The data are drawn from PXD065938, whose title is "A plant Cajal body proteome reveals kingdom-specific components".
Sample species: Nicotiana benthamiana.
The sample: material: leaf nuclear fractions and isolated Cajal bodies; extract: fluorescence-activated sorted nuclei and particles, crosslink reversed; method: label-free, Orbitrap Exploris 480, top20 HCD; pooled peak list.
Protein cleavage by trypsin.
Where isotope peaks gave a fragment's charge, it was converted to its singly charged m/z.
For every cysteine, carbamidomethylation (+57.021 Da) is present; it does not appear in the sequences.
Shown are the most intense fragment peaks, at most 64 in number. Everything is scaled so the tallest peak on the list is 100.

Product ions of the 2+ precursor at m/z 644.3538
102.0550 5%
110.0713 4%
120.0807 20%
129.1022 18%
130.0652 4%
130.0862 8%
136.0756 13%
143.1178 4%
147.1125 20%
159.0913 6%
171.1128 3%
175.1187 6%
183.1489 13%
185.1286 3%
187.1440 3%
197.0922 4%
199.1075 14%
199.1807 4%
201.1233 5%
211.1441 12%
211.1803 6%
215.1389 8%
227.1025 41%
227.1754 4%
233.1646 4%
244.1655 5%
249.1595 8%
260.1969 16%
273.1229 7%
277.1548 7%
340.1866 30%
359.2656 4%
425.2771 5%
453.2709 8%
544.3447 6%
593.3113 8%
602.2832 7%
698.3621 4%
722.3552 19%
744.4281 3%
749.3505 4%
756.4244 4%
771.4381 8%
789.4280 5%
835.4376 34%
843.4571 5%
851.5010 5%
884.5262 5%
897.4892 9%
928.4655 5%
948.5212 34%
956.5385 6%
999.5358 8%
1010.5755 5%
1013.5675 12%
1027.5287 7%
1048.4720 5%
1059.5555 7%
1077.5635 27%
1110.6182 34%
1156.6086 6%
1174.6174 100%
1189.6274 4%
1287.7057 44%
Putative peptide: IPEIIEWM(+15.99)LK (confidence 0.98)
Modified residues: oxidation on M8
Formula: C61H98N12O16S
Theoretical neutral mass: 1286.6944 Da
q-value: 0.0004
Stretches of unproven order: W7-M8
Peak assignments: 147.1125 = y1 | 260.1969 = y2 | 593.3113 = y4 | 722.3552 = y5 | 835.4376 = y6 | 948.5212 = y7 | 1077.5635 = y8 | 1174.6174 = y9 | 211.1441 = b2 | 340.1866 = b3 | 453.2709 = b4 | 129.1022 = y1-H2O | 130.0862 = y1-NH3 | 771.4381 = y6-CH4SO | 884.5262 = y7-CH4SO | 1013.5675 = y8-CH4SO | 1059.5555 = y8-H2O | 1110.6182 = y9-CH4SO | 1156.6086 = y9-H2O | 183.1489 = a2 | 425.2771 = a4 | 1287.7057 = precursor | 199.1075 = internal-PE-CO | 199.1807 = internal-II-CO | 227.1025 = internal-PE | 227.1754 = internal-II | 102.0550 = imm(E) | 159.0913 = imm(W)